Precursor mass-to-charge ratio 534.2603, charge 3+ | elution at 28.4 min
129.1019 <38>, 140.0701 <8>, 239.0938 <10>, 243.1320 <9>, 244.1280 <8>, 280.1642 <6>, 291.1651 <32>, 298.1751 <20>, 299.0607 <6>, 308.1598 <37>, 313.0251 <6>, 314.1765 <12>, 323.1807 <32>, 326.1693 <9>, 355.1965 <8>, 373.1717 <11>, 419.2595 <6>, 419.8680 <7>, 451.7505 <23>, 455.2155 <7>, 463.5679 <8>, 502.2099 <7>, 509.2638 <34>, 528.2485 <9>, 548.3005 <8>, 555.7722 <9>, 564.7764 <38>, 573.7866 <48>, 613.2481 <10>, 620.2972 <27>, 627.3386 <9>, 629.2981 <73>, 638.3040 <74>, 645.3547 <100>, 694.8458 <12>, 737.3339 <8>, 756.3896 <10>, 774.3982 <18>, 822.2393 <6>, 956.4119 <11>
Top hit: (-17.03)-QTIEEDKEPEKSGK [secure, 99%]
Modifications: cyclisation to pyroglutamate on the N-terminus; Formula: C67H109N17O28; Error: -2.3 ppm; Intensity explained: 86%; Backbone bonds with an ion: 10 of 13; From protein: Protein PALS1 (PALS1, Q8N3R9); Residues: 421-434; Organism: Homo sapiens; Precursor neutral mass: 1599.759 Da; Order not fixed by the main ion series: Q1-T2, S12-K14
Labelled peaks: 129.10 -> y1-H2O; 243.13 -> int. IE; 244.13 -> int. DK; 291.17 -> y3; 298.18 -> a3; 308.16 -> b3-H2O; 314.18 -> y6-H2O^2+; 323.18 -> y6^2+; 326.17 -> b3; 355.20 -> int. KEP; 373.17 -> int. EDK; 419.26 -> y4; 451.75 -> y8^2+; 455.22 -> b4; 463.57 -> y12^3+; 502.21 -> int. EEDK; 509.26 -> y9^2+; 548.30 -> y5; 564.78 -> y10-H2O^2+; 573.79 -> y10^2+; 627.34 -> y6-H2O; 629.30 -> y11-H2O^2+; 638.30 -> y11^2+; 645.35 -> y6; 694.85 -> y12^2+; 756.39 -> y7-H2O; 774.40 -> y7; 956.41 -> b8

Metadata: The analysed material came from Homo sapiens. Digest: trypsin. Fragmentation technique: HCD.